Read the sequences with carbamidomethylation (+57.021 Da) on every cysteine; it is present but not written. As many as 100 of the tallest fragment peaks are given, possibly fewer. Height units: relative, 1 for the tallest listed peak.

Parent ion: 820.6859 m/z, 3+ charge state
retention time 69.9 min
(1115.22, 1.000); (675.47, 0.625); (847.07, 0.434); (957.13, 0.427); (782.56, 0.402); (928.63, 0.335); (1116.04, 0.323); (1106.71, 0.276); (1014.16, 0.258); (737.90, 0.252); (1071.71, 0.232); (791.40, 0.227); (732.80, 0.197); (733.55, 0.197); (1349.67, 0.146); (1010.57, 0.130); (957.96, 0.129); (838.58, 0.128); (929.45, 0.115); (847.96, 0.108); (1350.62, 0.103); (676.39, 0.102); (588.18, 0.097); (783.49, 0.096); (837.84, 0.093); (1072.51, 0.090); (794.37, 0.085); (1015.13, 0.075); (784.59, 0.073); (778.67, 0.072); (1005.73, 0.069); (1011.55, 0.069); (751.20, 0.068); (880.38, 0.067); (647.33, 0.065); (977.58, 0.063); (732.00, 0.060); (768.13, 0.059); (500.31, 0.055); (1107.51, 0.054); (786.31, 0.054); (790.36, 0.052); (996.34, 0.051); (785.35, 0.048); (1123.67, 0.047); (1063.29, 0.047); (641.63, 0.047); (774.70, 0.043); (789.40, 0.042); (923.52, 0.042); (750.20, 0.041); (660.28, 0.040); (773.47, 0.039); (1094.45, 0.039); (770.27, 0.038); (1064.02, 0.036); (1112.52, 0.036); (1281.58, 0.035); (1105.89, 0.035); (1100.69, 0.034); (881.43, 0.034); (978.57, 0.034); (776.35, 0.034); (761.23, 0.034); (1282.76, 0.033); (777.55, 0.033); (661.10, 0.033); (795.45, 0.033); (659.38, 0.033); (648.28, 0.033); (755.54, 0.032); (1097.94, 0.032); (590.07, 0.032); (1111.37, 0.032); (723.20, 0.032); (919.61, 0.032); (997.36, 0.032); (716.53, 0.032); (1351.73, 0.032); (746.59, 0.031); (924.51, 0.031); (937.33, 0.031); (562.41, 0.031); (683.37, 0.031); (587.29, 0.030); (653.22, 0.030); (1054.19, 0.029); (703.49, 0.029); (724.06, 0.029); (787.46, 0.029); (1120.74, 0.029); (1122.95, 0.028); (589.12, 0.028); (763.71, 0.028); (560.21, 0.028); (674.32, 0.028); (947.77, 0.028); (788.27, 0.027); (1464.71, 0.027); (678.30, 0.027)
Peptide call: ACSDNGYEVDPEISEFFSTHR (confident)
Modified residues: only the fixed ones | Molecular formula: C105H150N28O39S | Monoisotopic mass: 2459.0336 Da | Share of listed intensity explained: 54% | Cleavages seen: 15 of 20 | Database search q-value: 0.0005 | Precursor neutral mass: 2459.036 Da | Residues whose order the peaks leave open: A1-C2, P11-E12, S18-R21
Fragment annotation: 500.31 y4 | 588.18 b6-NH3 | 589.12 b6-NH3 iso1 | 647.33 y5 | 648.28 y5 iso1 | 675.47 y11²⁺ | 732.80 y12²⁺ | 768.13 b7 | 782.56 y13²⁺ | 794.37 y6 | 795.45 y6 iso1 | 837.84 y14-H2O²⁺ | 847.07 y14²⁺ | 923.52 y7 | 924.51 y7 iso1 | 928.63 y15²⁺ | 957.13 y16²⁺ | 996.34 b9 | 997.36 b9 iso1 | 1010.57 y8 | 1011.55 y8 iso1 | 1014.16 y17²⁺ | 1071.71 y18²⁺ | 1111.37 b10 | 1115.22 y19²⁺ | 1123.67 y9 | 1349.67 y11 | 1350.62 y11 iso1 | 1464.71 y12

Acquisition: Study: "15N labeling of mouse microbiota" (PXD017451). Conditions of this sample: organism: Mus musculus gut microbiota; material: stool; treatment: 15N-labelled diet; mixture: labelled sample plus unlabelled day 0 reference. The peptides come from proteins digested with trypsin. Run on LTQ Orbitrap Elite, fragmented with CID. MS2 resolution: low (0.5 m/z tolerance).